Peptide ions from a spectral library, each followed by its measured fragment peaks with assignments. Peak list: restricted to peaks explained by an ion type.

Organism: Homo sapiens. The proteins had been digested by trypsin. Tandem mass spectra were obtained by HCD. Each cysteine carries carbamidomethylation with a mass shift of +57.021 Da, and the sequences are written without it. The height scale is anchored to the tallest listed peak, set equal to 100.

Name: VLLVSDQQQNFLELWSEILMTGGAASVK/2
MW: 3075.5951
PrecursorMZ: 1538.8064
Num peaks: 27
213.1591 33 b2
257.1242 8 int(QQ)
326.2438 49 b3
333.2136 27 y3
404.2494 11 y4
532.3079 21 y6
589.3297 85 y7
690.3743 97 y8
821.4194 75 y9
883.4924 18 b8
934.5067 89 y10
1011.5563 10 b9
1047.5913 43 y11
1158.6234 8 y12-H2O
1176.6311 27 y12
1255.6344 24 b11-NH3
1263.6649 98 y13
1272.6757 43 b11
1385.7467 9 b12
1449.7401 100 y14
1562.8046 70 y15
1691.8588 62 y16
1804.9563 32 y17
1805.9617 47 y17 isotope
1952.0226 21 y18
2066.0659 24 y19
2194.0938 20 y20
Match probability: 0.99

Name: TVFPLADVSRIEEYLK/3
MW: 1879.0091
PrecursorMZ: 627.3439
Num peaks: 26
130.0863 9 y1-NH3
136.0756 11 immonium Y
147.1128 15 y1
173.1285 100 a2
183.1494 15 int(PL-CO)
201.1234 49 b2
211.1440 7 int(PL)
217.1337 7 int(FP-CO)
245.1284 7 int(FP)
260.1966 13 y2
348.1909 5 b3
397.2079 7 int(PLAD)
423.2598 9 y3
511.6153 31 y13³⁺
552.3055 5 y4
560.6375 8 y14³⁺
568.8188 8 y9²⁺
661.8514 28 y11²⁺
718.3932 28 y12²⁺
766.9197 83 y13²⁺
840.4535 60 y14²⁺
1037.5681 6 y8
1136.6342 6 y9
1251.6522 8 y10
1322.6903 14 y11
1435.7815 8 y12
Match probability: 0.99